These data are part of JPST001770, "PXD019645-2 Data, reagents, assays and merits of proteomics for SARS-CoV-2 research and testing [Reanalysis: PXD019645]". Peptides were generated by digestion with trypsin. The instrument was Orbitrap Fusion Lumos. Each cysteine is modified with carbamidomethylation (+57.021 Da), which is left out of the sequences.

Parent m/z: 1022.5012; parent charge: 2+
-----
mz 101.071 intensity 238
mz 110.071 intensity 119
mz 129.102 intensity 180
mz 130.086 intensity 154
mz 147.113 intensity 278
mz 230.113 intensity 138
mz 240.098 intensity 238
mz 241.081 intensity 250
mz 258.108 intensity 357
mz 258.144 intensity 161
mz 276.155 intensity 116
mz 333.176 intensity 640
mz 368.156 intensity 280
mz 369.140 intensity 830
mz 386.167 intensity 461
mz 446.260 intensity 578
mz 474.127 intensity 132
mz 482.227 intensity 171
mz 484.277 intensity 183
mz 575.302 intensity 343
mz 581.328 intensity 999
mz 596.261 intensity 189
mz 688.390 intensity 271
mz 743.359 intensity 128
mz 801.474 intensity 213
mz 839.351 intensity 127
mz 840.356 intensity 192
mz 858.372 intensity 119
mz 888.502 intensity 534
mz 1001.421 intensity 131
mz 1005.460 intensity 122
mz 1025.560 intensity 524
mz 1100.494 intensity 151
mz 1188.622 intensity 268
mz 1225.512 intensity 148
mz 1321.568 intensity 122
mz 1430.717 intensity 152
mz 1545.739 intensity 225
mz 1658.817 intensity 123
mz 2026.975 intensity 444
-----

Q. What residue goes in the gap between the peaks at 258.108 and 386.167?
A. That is a gap of 128.059, so it matches glutamine (Q) (residue mass 128.059).

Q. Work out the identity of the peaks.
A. b3-NH3 369.14, y3 333.18, y4 446.26, y8 888.50, y9 1025.56, b3 386.17, b2 258.11, y5 575.30, b3-H2O 368.16, y1 147.11, y6 688.39, y10 1188.62, b2-NH3 241.08, b2-H2O 240.10, a1 101.07, y13 1545.74, y7 801.47, b5-H2O 596.26, y1-H2O 129.10, b4-NH3 482.23, y2-H2O 258.14, y1-NH3 130.09, y12 1430.72, b10-H2O 1225.51, a2 230.11, b8-H2O 1001.42, b7-NH3 839.35, imm. H 110.07, y2 276.16

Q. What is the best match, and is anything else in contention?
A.
1. QEQIDNQYHSLLELGEK [99%]